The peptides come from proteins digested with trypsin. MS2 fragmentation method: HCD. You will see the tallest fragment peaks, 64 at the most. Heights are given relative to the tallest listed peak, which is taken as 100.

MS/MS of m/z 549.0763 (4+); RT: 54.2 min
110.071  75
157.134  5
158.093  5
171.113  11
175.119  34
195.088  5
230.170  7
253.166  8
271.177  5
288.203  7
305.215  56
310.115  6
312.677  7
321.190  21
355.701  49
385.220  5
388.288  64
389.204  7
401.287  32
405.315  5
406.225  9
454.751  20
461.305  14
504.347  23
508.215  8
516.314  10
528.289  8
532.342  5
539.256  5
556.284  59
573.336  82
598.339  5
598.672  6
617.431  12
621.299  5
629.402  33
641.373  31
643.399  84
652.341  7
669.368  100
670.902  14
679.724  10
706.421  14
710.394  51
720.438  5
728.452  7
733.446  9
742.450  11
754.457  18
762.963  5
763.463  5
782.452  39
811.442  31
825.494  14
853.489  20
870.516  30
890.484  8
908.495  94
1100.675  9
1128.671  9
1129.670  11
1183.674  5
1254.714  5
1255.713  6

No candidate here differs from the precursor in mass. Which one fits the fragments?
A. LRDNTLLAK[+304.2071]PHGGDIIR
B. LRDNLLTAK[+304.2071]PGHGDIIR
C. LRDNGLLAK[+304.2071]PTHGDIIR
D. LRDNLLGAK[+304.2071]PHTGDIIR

Answer C: LRDNGLLAK[+304.2071]PTHGDIIR. Per candidate, the matched b and y ions number 7 for A, 10 for B, 22 for C and 16 for D.

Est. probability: 0.99
Fragment assignments:
immonium H 110.07
y1-NH3 158.09
internal GL 171.11
y1 175.12
internal HG 195.09
b2-NH3 253.17
y2-NH3 271.18
y2 288.20
intact tag 305.22
internal HGD 310.12
y6 2+ 355.70
b3 385.22
y3 401.29
y7 2+ 406.23
y8 2+ 454.75
internal AK[+304.2071] 504.35
internal PTHGD 508.22
y4 516.31
a5 528.29
b5-NH3 539.26
b5 556.28
y5 573.34
b14 3+ 598.34
b14 3+ 13C 598.67
internal LAK[+304.2071] 617.43
internal PTHGDI 621.30
a6 641.37
b9 2+ 643.40
b6-NH3 652.34
b6 669.37
y9 2+ 670.90
y10 2+ 706.42
y6 710.39
b11-H2O 2+ 733.45
b11 2+ 742.45
y11-NH3 2+ 754.46
y11 2+ 762.96
y11 2+ 13C 763.46
b7 782.45
y7 811.44
a8 825.49
b8 853.49
y8-H2O 890.48
y8 908.50